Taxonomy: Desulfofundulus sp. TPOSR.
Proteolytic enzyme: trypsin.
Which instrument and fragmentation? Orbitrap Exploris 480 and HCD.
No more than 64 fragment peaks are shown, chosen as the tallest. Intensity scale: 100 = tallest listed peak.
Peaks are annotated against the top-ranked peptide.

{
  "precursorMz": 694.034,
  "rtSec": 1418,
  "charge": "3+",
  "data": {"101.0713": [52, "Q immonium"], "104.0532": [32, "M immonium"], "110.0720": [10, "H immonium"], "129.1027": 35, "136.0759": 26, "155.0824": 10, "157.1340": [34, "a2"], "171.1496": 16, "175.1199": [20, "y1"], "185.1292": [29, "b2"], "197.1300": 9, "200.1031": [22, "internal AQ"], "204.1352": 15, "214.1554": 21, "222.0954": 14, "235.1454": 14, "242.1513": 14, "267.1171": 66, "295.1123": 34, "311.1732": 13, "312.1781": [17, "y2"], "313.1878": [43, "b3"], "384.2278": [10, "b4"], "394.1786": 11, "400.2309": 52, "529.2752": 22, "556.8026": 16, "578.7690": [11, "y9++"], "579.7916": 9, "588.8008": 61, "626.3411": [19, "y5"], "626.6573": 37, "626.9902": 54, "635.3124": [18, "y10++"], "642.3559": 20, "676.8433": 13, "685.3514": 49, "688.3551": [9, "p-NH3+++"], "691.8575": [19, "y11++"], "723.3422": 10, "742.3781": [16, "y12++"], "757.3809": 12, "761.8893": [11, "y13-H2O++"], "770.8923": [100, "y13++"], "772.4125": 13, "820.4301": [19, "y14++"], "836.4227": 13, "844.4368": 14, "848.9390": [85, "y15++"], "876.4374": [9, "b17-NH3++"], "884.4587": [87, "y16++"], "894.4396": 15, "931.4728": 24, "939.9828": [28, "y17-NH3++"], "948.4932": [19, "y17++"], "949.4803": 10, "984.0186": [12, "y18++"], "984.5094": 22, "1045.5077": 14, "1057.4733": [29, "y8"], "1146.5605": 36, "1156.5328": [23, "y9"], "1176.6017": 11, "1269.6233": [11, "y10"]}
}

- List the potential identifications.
  1. LAQAGVGTLLVM[Oxidation]HM[Oxidation]GEKHR, probability 98%

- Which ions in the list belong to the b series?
  b2, b3 and b4.

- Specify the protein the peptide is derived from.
  Putative GTP cyclohydrolase 1 type 2, NIF3 family (SAMN02745219_01371, A0A1M6F5F7, Desulfofundulus thermosubterraneus), residues 250 to 268.